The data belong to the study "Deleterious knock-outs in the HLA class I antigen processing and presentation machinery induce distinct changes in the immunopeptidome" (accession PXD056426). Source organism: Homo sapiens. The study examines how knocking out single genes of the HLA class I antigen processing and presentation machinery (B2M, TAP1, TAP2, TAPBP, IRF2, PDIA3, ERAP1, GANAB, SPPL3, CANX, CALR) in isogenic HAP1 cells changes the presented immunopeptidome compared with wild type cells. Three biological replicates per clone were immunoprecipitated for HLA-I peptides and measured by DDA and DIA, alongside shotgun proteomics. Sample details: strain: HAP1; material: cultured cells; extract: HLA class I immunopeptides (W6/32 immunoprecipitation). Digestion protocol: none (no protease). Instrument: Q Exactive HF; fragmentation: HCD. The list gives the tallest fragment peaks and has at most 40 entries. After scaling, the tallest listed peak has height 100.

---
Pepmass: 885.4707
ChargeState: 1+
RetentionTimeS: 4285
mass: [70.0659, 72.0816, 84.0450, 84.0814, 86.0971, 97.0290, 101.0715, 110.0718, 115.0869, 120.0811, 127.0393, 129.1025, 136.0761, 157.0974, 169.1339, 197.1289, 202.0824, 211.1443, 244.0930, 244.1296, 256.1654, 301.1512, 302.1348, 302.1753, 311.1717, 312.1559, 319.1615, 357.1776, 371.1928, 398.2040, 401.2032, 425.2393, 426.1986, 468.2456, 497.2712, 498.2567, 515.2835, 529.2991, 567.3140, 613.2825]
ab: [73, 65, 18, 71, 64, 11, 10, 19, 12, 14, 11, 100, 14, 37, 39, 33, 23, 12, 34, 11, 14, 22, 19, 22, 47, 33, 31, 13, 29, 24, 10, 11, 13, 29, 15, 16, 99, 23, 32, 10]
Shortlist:
- GVVDPVNSV	0.99
Modifications: none
Formula: C38H64N10O14
Monoisotopic mass: 884.4603 Da
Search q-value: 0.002
Organism: Homo sapiens
Precursor neutral mass: 884.463 Da
Explained peaks: 319.16 = y3, 515.28 = y5, 157.10 = b2, 256.17 = b3, 371.19 = b4, 468.25 = b5, 567.31 = b6, 301.15 = y3-H2O, 401.20 = y4-NH3, 497.27 = y5-H2O, 498.26 = y5-NH3, 613.28 = y6-NH3, 129.10 = a2, 169.13 = internal PV-CO, 197.13 = internal PV, 202.08 = internal NS, 311.17 = internal PVN, 312.16 = internal VDP, 398.20 = internal PVNS, 426.20 = internal DPVN, 70.07 = immonium P, 72.08 = immonium V